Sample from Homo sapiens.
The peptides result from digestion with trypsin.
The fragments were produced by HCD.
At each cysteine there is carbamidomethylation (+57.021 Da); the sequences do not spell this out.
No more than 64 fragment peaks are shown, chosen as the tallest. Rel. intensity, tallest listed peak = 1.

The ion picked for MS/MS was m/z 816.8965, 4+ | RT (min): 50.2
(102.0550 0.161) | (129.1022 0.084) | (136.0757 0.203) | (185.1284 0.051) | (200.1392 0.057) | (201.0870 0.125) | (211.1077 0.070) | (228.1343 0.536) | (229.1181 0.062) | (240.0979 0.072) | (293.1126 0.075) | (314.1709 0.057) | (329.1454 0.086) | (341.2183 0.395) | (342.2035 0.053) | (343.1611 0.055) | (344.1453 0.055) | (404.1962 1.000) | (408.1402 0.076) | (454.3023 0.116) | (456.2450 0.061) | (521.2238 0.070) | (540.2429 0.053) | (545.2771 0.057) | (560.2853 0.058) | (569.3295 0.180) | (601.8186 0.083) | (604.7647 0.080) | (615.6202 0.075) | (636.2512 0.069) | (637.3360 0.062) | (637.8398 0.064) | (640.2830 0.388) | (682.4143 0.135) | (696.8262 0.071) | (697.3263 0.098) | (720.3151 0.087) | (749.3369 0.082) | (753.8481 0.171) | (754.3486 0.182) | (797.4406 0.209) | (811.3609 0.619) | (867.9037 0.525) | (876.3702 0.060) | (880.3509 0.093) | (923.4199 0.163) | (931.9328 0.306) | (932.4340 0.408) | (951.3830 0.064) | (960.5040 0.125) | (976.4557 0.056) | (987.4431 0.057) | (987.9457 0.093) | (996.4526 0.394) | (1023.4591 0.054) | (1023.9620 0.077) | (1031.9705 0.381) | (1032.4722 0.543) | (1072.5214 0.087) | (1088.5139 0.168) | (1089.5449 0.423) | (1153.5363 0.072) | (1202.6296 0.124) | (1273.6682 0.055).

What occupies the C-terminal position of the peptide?
K, that is, lysine.

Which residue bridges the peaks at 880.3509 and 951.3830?
Taking the difference yields 71.0321, in agreement with alanine (A), residue mass 71.0371.

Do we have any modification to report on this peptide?
Negative.

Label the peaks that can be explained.
404.20 [y3] | 560.29 [y5] | 720.32 [y6] | 880.35 [y7] | 951.38 [y8] | 540.24 [y9(2+)] | 604.76 [y10(2+)] | 640.28 [y11(2+)] | 696.83 [y12(2+)] | 753.85 [y13(2+)] | 811.36 [y14(2+)] | 867.90 [y15(2+)] | 931.93 [y16(2+)] | 996.45 [y17(2+)] | 1031.97 [y18(2+)] | 1088.51 [y19(2+)] | 228.13 [b2] | 341.22 [b3] | 454.30 [b4] | 569.33 [b5] | 682.41 [b6] | 797.44 [b7] | 960.50 [b8] | 1089.54 [b9] | 1202.63 [b10] | 1273.67 [b11] | 129.10 [y1-H2O] | 923.42 [y16-NH3(2+)] | 987.44 [y17-H2O(2+)] | 987.95 [y17-NH3(2+)] | 1023.46 [y18-NH3(2+)] | 211.11 [b2-NH3] | 1072.52 [b9-NH3] | 200.14 [a2] | 185.13 [internal-LA] | 201.09 [internal-AE] | 229.12 [internal-LD] | 293.11 [internal-YE] | 314.17 [internal-ELA] | 329.15 [internal-AEQ] | 342.20 [internal-LLD] | 343.16 [internal-LDN] | 344.15 [internal-DLD] | 408.14 [internal-DYE] | 456.25 [internal-NLLD] | 521.22 [internal-LDYE] | 102.06 [E immonium] | 136.08 [Y immonium] | 697.33 [y12(2+)+i] | 754.35 [y13(2+)+i] | 932.43 [y16(2+)+i] | 1023.96 [y18-NH3(2+)+i] | 1032.47 [y18(2+)+i]

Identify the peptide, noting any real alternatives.
* LNLLDLDYELAEQLDNIAEKACCGVPCK [near certain, 99%]